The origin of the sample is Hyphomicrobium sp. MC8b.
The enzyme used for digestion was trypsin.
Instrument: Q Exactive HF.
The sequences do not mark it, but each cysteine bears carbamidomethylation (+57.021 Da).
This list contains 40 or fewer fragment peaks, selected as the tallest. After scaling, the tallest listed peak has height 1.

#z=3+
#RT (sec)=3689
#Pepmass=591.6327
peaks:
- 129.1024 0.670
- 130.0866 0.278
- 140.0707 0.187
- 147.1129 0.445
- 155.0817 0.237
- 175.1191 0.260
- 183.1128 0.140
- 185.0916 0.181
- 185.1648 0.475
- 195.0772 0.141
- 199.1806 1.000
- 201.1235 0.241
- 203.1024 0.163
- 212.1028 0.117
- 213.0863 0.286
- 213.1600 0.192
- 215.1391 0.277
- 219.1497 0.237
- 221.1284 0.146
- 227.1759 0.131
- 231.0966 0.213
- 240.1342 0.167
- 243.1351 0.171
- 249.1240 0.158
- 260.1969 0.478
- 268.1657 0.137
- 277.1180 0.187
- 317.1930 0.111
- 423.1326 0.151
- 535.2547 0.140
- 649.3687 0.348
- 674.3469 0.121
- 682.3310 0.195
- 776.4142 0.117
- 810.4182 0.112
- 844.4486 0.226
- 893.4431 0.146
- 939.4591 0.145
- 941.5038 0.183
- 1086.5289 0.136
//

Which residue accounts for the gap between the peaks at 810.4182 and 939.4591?
Taking the difference yields 129.0409, in agreement with glutamate (E), residue mass 129.0426.

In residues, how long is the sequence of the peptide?
It has 14 residues.

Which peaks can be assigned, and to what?
147.1129 -> y1 | 260.1969 -> y2 | 535.2547 -> y4 | 810.4182 -> y6 | 939.4591 -> y7 | 1086.5289 -> y8 | 227.1759 -> b2 | 129.1024 -> y1-18 | 130.0866 -> y1-17 | 199.1806 -> a2 | 423.1326 -> int(FCD)

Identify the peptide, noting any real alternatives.
LIETETFEKFCDLK
Reliability: 0.99

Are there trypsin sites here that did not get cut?
Total missed: 1 (after K9).